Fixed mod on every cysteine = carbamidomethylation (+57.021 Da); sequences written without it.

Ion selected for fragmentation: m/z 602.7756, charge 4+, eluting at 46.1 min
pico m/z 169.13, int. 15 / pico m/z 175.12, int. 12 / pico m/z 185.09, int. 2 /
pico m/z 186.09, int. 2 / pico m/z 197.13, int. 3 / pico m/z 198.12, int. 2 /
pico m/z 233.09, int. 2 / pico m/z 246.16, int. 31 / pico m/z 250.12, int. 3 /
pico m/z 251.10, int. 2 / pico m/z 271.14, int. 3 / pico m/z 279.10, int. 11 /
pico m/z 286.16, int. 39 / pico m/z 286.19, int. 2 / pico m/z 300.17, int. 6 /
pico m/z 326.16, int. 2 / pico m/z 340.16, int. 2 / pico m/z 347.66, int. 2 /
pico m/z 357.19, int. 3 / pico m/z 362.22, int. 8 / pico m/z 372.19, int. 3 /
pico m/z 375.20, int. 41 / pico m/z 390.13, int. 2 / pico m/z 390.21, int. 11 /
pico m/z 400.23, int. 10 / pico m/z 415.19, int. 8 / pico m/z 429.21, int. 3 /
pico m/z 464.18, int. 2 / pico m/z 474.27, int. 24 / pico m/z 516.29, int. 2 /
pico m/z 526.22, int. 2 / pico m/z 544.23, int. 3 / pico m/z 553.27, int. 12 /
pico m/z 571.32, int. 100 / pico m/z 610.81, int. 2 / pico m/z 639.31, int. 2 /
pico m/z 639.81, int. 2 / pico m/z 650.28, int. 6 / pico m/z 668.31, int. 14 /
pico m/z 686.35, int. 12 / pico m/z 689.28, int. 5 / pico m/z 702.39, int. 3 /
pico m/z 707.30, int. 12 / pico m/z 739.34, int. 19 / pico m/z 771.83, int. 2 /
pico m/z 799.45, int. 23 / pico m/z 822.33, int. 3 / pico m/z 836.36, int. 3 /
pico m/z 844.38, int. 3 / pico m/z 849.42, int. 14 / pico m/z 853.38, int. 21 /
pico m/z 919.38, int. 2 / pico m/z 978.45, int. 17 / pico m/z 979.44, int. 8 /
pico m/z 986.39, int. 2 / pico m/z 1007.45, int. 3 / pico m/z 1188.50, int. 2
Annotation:
int. PV-28: 169.13
y1: 175.12
int. AN: 186.09
int. PV: 197.13
y2: 246.16
int. YD-28: 251.10
int. YD: 279.10
y5^2+: 286.16
int. GK(gg): 300.17
y3-18: 357.19
a2: 362.22
int. K(gg)E: 372.19
y3: 375.20
b2: 390.21
int. DGK(gg): 415.19
int. GK(gg)E: 429.21
int. YDAN: 464.18
y4: 474.27
int. DGK(gg)E: 544.23
b3: 553.27
y5: 571.32
y9^2+: 610.81
y10^2+: 639.31
y10^2+ isotope: 639.81
b4: 668.31
y6: 686.35
b10-17^2+: 707.30
b5: 739.34
b11-17^2+: 771.83
b6-17: 836.36
y7: 849.42
b6: 853.38
b13^2+: 919.38
y8: 978.45
b9: 1188.50
Possible peptides: {"K(gg)FYDANYDGK(gg)EYDPVEAR": "90%"}
Modifications: a diglycine remnant of ubiquitin on K1 and a diglycine remnant of ubiquitin on K10
Chemical formula: C106H150N28O37
Calculated mass: 2407.0717 Da
Cleavages seen: 15 of 17
Protein: Microtubule-associated protein RP/EB family member 2 (Mapre2, Q8R001)
Species: Mus musculus

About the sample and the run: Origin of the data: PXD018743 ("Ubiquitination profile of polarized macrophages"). Sample origin: Mus musculus. Experimental condition: material: macrophages; treatment: interleukin-4; extract: K-ε-GG ubiquitin remnant peptide enrichment. Digest: trypsin. Instrument used: Q Exactive. Fragmentation used: HCD.